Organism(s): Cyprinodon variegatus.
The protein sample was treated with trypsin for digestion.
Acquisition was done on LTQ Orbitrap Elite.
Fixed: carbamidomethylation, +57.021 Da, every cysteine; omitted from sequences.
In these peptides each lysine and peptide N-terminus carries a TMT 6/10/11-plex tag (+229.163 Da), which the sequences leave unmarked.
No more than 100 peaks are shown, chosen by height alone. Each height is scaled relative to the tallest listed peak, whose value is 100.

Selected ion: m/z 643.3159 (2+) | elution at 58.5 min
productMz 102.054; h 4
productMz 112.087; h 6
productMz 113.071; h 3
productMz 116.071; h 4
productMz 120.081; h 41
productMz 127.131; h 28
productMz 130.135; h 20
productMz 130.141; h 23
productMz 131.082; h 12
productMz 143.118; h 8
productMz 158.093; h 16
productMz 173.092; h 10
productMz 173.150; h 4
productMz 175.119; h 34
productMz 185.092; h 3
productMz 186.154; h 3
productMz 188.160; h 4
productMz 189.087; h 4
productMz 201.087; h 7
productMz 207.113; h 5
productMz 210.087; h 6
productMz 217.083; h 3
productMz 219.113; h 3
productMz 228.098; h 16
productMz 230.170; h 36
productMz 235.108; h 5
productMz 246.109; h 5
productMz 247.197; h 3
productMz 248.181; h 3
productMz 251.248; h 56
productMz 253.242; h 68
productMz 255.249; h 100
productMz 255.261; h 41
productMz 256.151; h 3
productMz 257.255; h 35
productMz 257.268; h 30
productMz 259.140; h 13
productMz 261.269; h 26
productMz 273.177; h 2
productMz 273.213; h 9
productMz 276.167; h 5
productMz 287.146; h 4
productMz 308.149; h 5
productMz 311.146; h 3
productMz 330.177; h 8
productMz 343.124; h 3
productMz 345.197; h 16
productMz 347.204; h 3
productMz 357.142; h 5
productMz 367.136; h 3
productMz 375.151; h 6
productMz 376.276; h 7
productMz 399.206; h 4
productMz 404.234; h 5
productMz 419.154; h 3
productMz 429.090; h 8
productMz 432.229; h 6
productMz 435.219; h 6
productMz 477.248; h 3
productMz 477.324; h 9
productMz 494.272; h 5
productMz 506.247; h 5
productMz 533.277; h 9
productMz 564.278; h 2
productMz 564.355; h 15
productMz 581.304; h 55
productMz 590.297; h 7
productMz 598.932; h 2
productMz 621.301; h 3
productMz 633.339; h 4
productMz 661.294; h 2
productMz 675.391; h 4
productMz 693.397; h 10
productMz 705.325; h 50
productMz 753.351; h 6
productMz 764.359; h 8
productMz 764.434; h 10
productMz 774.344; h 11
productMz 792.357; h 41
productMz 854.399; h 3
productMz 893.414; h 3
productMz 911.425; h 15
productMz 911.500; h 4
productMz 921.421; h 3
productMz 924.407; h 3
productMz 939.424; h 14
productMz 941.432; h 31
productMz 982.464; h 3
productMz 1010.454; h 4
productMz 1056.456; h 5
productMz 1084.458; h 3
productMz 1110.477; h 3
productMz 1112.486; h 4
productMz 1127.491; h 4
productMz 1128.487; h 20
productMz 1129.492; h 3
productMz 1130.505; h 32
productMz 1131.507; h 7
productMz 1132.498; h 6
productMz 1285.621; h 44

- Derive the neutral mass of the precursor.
  Result 1284.617 Da; calc: (m/z − 1.00728) × 2.

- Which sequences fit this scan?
  DSTGN(deam)SFATR
Posterior probability: 0.99

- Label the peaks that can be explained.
  175.119: y(1) | 276.167: y(2) | 347.204: y(3) | 494.272: y(4) | 581.304: y(5) | 753.351: y(7) | 854.399: y(8) | 941.432: y(9) | 345.197: b(1) | 432.229: b(2) | 533.277: b(3) | 590.297: b(4) | 705.325: b(5) | 792.357: b(6) | 939.424: b(7) | 1010.454: b(8) | 158.093: y(1)-NH3 | 259.140: y(2)-NH3 | 330.177: y(3)-NH3 | 477.248: y(4)-NH3 | 564.278: y(5)-NH3 | 924.407: y(9)-NH3 | 774.344: b(6)-H2O | 921.421: b(7)-H2O | 404.234: a(2) | 764.359: a(6) | 911.425: a(7) | 982.464: a(8) | 1285.621: prec | 228.098: internal STG-H2O | 246.109: internal STG | 112.087: immonium R-NH3 | 120.081: immonium F | 230.170: intact tag | 127.131: tag reporter | 130.135: tag reporter | 130.141: tag reporter